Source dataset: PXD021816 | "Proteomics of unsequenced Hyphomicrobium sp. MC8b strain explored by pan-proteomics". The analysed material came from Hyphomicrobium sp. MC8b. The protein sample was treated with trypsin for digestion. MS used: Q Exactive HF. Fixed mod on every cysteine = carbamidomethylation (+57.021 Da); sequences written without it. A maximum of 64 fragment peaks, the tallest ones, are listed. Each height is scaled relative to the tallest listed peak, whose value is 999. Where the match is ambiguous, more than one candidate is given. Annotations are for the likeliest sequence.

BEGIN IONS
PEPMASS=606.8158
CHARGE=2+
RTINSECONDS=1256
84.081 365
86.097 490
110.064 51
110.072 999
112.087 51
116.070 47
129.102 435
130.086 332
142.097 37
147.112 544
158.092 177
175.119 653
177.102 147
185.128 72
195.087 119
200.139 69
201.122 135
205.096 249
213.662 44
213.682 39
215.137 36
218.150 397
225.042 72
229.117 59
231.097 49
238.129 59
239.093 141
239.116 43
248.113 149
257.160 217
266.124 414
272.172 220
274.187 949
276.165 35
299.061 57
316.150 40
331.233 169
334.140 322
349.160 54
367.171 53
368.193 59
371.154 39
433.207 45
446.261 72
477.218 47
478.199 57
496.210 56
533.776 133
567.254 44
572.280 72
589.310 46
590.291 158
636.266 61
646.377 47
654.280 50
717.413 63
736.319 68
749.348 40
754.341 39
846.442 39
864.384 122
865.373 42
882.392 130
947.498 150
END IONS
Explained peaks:
147.112: y(1) +K
218.150: y(2) +A
331.233: y(3) +L
446.261: y(4) +D
646.377: y(6) +SI
717.413: y(7) +A
846.442: y(8) +E
947.498: y(9) +T
266.124: b(3) +AGH
367.171: b(4) +T
496.210: b(5) +E
567.254: b(6) +A
654.280: b(7) +S
882.392: b(9) +ID
129.102: y(1)-H2O
130.086: y(1)-NH3
200.139: y(2)-H2O
201.122: y(2)-NH3
533.776: y(10)-H2O²⁺
248.113: b(3)-H2O
349.160: b(4)-H2O
478.199: b(5)-H2O
636.266: b(7)-H2O
749.348: b(8)-H2O
864.384: b(9)-H2O
238.129: a(3)
185.128: int. LA
195.087: int. GH
229.117: int. ID
231.097: int. TE
316.150: int. SID
84.081: imm(K-NH3)
86.097: imm(L/I)
110.072: imm(H)
ID: AGHTEASIDLAK - 0.99
Monoisotopic mass: 1211.6146 Da
Matched intensity: 59%
Bond coverage: 9 of 11
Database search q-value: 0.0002
Neutral mass: 1211.617 Da